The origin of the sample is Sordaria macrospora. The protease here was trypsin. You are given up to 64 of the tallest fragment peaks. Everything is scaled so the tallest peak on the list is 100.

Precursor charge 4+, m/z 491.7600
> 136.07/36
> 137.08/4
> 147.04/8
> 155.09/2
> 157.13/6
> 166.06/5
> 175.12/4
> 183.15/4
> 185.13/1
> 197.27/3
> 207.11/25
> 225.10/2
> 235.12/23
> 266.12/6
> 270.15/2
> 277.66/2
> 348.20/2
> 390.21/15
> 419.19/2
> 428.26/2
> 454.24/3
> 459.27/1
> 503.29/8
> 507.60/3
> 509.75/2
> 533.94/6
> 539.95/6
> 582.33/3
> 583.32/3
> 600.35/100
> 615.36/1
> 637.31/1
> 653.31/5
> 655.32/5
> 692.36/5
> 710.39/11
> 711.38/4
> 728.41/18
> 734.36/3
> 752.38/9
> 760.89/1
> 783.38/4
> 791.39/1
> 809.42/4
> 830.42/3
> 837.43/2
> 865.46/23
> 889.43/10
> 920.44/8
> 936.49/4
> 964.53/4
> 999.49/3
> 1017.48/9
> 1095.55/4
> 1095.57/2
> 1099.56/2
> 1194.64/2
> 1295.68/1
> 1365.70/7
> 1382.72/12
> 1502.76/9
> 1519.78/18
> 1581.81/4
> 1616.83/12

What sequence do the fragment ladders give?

Given a precursor m/z of 491.7600 and a charge of 4+, the neutral mass equals 1963.011 Da.

y series from the C-terminal end, starting value H2O + H+ (19.018):
y1 175.12: +156.10 = R
y? 390.21: +215.09 = possibly N + T, or Q + S
y? 503.29: +113.08 = L/I
y? 600.35: +97.06 = P
y? 728.41: +128.06 = Q
y? 865.46: +137.05 = H
y? 964.53: +99.07 = V
y? 1095.57: +131.04 = M
y? 1194.64: +99.07 = V
y? 1295.68: +101.04 = T
y? 1382.72: +87.04 = S
y? 1519.78: +137.06 = H
y? 1616.83: +97.05 = P
Beyond the last y ion, up to the whole peptide (MH+): 347.19 = an open gap

These singly charged ions give only part of the sequence: [347.19 Da]PHSTVMVHQPL[215.09 Da]R. Leu and Ile weigh the same, so both are written L.

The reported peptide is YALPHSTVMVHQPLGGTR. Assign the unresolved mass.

347.19 Da is YAL, whose residues add up to 347.185.
215.09 Da is GGT, whose residues add up to 215.091.
The whole peptide comes to 1963.010 Da, against 1963.011 measured.

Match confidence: almost certain
Explained peaks: 175.12 -> y1 | 390.21 -> y4 | 503.29 -> y5 | 600.35 -> y6 | 728.41 -> y7 | 865.46 -> y8 | 964.53 -> y9 | 1095.57 -> y10 | 1194.64 -> y11 | 1295.68 -> y12 | 1382.72 -> y13 | 1519.78 -> y14 | 1616.83 -> y15 | 1099.56 -> b10 | 583.32 -> y6-NH3 | 710.39 -> y7-H2O | 711.38 -> y7-NH3 | 1365.70 -> y13-NH3 | 1502.76 -> y14-NH3 | 752.38 -> b7-H2O | 207.11 -> a2 | 157.13 -> int AL-CO | 185.13 -> int AL | 225.10 -> int HS | 235.12 -> int PH | 266.12 -> int HQ | 348.20 -> int LPH | 653.31 -> int PHSTVM